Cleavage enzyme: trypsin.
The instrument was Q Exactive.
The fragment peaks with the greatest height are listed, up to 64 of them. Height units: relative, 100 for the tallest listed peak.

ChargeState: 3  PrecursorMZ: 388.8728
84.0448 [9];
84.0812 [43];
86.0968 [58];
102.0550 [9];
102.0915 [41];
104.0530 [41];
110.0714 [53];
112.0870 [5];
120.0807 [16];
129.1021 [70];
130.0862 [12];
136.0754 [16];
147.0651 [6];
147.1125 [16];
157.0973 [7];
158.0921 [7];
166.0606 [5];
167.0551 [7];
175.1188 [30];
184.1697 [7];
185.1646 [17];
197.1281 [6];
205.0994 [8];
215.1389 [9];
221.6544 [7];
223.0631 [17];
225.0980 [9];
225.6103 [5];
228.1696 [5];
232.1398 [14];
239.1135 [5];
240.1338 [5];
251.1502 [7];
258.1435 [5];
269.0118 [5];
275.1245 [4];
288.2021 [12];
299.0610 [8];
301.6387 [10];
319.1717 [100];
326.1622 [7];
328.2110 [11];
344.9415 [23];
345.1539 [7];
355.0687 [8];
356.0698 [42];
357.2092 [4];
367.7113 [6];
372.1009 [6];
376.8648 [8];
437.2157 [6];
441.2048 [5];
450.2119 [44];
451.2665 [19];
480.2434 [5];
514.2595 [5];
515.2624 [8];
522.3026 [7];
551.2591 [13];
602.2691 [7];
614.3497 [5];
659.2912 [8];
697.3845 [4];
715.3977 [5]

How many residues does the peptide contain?
It has 11 residues.

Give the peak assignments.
{"y1": 175.1188, "y2": 232.1398, "y3": 319.1717, "y4": 450.2119, "y4 2+": 225.6103, "y5": 551.2591, "b2": 228.1696, "b3": 357.2092, "b6": 614.3497, "b7": 715.3977, "y1-NH3": 158.0921, "b7-H2O": 697.3845, "int(IGS-H2O)": 240.1338, "int(IGS)": 258.1435, "imm. E-H2O": 84.0448, "imm. K-NH3": 84.0812, "imm. L/I": 86.0968, "imm. E": 102.0550, "imm. M": 104.0530, "imm. R-NH3": 112.0870}

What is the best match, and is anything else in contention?
VKEIGSTMSGR (99%)

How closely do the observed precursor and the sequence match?
Expected m/z 388.8729; deviation -0.2 ppm.